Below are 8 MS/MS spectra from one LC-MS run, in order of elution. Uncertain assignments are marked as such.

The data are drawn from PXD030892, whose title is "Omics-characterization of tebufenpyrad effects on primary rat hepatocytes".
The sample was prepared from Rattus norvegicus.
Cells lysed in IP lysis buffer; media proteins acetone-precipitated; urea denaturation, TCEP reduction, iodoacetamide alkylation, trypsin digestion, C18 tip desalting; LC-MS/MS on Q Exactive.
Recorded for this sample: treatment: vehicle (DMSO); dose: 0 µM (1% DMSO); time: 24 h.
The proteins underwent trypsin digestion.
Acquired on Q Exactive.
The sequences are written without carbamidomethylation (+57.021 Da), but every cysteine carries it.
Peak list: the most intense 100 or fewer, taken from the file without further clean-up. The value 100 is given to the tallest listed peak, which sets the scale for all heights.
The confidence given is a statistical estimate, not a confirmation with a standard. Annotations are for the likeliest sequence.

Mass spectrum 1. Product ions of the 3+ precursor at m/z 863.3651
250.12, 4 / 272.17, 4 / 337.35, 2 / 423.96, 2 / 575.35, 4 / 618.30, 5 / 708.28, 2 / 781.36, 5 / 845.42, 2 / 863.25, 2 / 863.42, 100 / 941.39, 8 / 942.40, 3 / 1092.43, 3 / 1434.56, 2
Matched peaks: {"250.12": "a2", "272.17": "y2", "618.30": "y5", "708.28": "b5", "781.36": "y6", "941.39": "y7", "1092.43": "b18-NH3^2"}
Call: NYCRNPDGDVNGPWCYTMNPR with an M+2 precursor 85%
Chemical formula: C108H156N34O35S3
Theoretical neutral mass: 2585.0634 Da
Observed mass: 2587.073 Da (M+2 peak)

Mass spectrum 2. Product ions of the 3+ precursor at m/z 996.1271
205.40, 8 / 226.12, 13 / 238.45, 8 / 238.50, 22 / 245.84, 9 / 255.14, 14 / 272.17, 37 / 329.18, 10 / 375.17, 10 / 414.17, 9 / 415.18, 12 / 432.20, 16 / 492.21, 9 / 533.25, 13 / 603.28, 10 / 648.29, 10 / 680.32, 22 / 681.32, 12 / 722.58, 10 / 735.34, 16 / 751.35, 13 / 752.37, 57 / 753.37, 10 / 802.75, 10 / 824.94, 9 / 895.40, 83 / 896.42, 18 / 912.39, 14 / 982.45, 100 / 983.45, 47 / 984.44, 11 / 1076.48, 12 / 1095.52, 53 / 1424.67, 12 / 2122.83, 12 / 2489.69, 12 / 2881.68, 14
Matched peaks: {"226.12": "internal PQ", "255.14": "y2-NH3", "272.17": "y2", "375.17": "internal PYN", "414.17": "b4", "415.18": "y3-NH3", "432.20": "y3", "492.21": "internal YAEQ", "533.25": "y4", "603.28": "y11-H2O^2", "680.32": "y5", "735.34": "b7-NH3", "751.35": "y6", "752.37": "b7", "753.37": "b7 M+1", "895.40": "y8", "912.39": "b8", "982.45": "y9", "983.45": "y9 M+1", "984.44": "y9 M+2", "1095.52": "y10"}
Call: GQNNPQICPYNLYAEQLSGSAFTCPR with an M+1 precursor 90%
Chemical formula: C128H193N37O42S2
Theoretical neutral mass: 2984.3545 Da
Observed mass: 2985.359 Da (M+1 peak)

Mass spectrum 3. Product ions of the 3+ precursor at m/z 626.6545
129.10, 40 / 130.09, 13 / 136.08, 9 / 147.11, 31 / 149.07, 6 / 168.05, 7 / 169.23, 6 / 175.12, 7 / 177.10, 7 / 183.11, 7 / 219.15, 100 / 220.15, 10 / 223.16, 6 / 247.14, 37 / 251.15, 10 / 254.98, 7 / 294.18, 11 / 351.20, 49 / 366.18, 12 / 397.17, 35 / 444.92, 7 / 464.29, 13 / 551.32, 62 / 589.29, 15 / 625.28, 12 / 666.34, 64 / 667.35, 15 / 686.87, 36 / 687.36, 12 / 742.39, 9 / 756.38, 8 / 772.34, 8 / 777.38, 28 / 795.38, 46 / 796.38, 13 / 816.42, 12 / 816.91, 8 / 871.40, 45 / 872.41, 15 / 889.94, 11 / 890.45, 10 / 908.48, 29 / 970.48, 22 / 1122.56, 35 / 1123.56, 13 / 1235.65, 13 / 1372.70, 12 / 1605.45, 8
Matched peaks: {"129.10": "y1-H2O", "130.09": "y1-NH3", "147.11": "y1", "219.15": "a2", "220.15": "a2 M+1", "247.14": "b2", "294.18": "y2", "351.20": "y3", "397.17": "internal MQH", "464.29": "y4", "551.32": "y5", "666.34": "y6", "686.87": "y12^2", "687.36": "y12^2 M+1", "742.39": "y13-NH3^2", "756.38": "b6", "777.38": "y7-H2O", "795.38": "y7", "796.38": "y7 M+1", "816.42": "y14^2", "871.40": "b7", "872.41": "b7 M+1", "889.94": "y15^2", "890.45": "y15^2 M+1", "908.48": "y8", "970.48": "b8", "1122.56": "y10", "1123.56": "y10 M+1", "1235.65": "y11", "1372.70": "y12"}
Call: VFMQHIDVLEN[Deamidated]SLGFK 99%
Chemical formula: C86H132N20O25S
Theoretical neutral mass: 1876.9393 Da
Observed mass: 1876.942 Da

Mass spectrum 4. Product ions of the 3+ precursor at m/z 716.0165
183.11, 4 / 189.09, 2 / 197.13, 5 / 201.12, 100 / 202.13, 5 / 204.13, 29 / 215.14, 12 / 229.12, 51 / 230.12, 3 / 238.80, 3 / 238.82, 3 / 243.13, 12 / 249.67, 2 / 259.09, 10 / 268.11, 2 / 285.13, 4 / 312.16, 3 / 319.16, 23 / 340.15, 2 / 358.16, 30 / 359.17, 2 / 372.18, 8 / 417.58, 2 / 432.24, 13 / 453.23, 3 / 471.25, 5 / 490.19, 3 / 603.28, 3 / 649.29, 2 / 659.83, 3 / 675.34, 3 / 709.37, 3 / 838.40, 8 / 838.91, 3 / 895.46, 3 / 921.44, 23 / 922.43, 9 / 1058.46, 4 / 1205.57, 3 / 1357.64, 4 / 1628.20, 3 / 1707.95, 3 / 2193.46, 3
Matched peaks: {"201.12": "a2", "202.13": "a2 M+1", "204.13": "y2", "215.14": "internal LE-CO", "229.12": "b2", "230.12": "b2 M+1", "243.13": "internal LE", "259.09": "internal EE", "285.13": "internal FH", "319.16": "y3", "340.15": "b3-H2O", "358.16": "b3", "359.17": "b3 M+1", "372.18": "internal EIE", "432.24": "y4", "453.23": "b4-H2O", "471.25": "b4", "490.19": "internal PNYD", "603.28": "y10^2", "659.83": "y11^2", "709.37": "y12^2", "838.40": "y14^2", "838.91": "y14^2 M+1", "921.44": "y8", "1205.57": "y10"}
Call: DLEIEEVLFHPNYDIN[Deamidated]GK 99%
Chemical formula: C97H144N22O33
Theoretical neutral mass: 2145.0266 Da
Observed mass: 2145.028 Da

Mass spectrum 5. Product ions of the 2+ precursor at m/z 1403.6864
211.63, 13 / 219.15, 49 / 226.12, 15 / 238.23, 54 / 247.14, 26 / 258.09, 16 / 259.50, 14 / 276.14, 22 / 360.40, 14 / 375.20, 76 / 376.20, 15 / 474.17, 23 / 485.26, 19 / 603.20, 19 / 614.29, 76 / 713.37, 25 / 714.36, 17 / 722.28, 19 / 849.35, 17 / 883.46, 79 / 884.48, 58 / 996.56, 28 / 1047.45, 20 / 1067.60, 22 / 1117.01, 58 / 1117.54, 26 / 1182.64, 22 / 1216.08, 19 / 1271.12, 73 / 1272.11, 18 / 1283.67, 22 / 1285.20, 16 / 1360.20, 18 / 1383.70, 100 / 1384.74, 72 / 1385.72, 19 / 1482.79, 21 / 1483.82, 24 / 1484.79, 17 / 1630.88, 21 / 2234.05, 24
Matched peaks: {"219.15": "a2", "226.12": "internal QP", "247.14": "b2", "258.09": "internal PC", "276.14": "internal FQ", "375.20": "b3", "376.20": "b3 M+1", "485.26": "y3", "614.29": "y4", "713.37": "y5", "883.46": "y7", "996.56": "y8", "1067.60": "y9", "1271.12": "y22-NH3^2", "1383.70": "y12", "1482.79": "y13"}
Call: VFQPTPCSEEFVTTNALGLVEFYR with an M+2 precursor 50%; alternatively VFQPTPCSEEFVTTN[Deamidated]ALGLVEFYR with an M+1 precursor 40%
Deamidation and a 13C precursor both add about 1 Da.
Observed mass: 2805.358 Da (M+2 peak)

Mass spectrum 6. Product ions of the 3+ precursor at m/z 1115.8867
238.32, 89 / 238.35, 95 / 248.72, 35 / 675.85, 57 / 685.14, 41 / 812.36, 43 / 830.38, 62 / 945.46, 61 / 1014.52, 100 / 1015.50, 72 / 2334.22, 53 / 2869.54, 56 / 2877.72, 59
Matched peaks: {"812.36": "y7-H2O", "830.38": "y7", "1014.52": "y9"}
Call: FPLYNLGFGNNLNYNFLESLALENHGFAR with an M+1 precursor 30%; alternatively FPLYNLGFGNNLN[Deamidated]YNFLESLALENHGFAR 5%; alternatively FPLYNLGFGNNLNYN[Deamidated]FLESLALENHGFAR 5%; alternatively FPLYNLGFGNN[Deamidated]LNYNFLESLALENHGFAR 5%
Deamidation and a 13C precursor both add about 1 Da.
Observed mass: 3344.638 Da (M+1 peak)

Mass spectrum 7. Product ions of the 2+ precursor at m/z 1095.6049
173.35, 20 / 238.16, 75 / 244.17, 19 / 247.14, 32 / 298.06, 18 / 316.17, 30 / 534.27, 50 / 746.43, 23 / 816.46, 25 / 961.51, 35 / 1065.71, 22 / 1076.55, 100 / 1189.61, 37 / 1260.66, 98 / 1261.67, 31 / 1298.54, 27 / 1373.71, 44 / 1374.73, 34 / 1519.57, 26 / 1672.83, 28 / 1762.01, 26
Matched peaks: {"247.14": "b2", "316.17": "b3-H2O", "534.27": "y5", "746.43": "y7", "816.46": "b8", "961.51": "y9", "1076.55": "y10", "1189.61": "y11", "1260.66": "y12"}
Call: VFSLAANLIAIDSQVLCGAVK with an M+1 precursor 90%
Chemical formula: C98H165N25O29S
Theoretical neutral mass: 2188.1926 Da
Observed mass: 2189.195 Da (M+1 peak)

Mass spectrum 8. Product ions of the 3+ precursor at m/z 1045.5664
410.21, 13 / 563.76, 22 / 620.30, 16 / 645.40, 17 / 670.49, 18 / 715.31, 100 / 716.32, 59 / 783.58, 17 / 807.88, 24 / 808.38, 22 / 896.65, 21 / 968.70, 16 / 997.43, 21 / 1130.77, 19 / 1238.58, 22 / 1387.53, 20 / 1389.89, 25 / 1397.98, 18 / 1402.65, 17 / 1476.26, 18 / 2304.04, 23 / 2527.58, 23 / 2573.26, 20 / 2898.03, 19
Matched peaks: {"670.49": "y6", "715.31": "b5", "716.32": "b5 M+1", "783.58": "y7", "807.88": "b13^2", "808.38": "b13^2 M+1", "896.65": "y8", "997.43": "b8", "1130.77": "y10", "1238.58": "b10", "1389.89": "y13"}
Call: NRWEEPGQQLYNVEATSYALLALLLLK with an M+2 precursor 90%
Chemical formula: C144H226N36O42
Theoretical neutral mass: 3131.6655 Da
Observed mass: 3133.677 Da (M+2 peak)